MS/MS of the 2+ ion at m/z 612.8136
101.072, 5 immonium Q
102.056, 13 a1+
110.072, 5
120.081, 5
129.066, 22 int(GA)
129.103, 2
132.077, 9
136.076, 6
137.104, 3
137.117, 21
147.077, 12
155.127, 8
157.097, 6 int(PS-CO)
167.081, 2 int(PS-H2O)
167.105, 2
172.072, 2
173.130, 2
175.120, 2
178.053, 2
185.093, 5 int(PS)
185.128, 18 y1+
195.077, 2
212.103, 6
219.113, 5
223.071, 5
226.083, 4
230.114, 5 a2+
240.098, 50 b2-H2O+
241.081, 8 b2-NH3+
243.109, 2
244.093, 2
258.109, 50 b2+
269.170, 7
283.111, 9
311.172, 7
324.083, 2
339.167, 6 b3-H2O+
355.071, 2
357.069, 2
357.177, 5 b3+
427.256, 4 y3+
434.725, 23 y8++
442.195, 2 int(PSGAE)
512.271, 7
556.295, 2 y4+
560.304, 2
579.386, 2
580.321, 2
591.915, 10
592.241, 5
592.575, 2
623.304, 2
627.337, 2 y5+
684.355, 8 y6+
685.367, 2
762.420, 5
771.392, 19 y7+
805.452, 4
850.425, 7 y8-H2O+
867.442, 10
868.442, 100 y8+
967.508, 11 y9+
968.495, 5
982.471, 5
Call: EQVPSGAELER[+10.0083] (confidence 0.90)
Calculated monoisotopic mass: 1223.6021 Da
Bonds covered: 8 of 10
Protein: LIM domain only protein 7 (LMO7, Q8WWI1)
Location: 1457-1467

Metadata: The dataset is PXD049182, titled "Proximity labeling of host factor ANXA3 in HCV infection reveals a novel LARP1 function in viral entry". Experimental condition: organism: Homo sapiens; hepatitis C virus; strain: Huh7.5; material: cell lysate streptavidin pull-down; extract: biotinylated proteins, streptavidin enrichment, in-gel trypsin digest. Proteolysis: trypsin. Instrument: Q Exactive; fragmentation: HCD.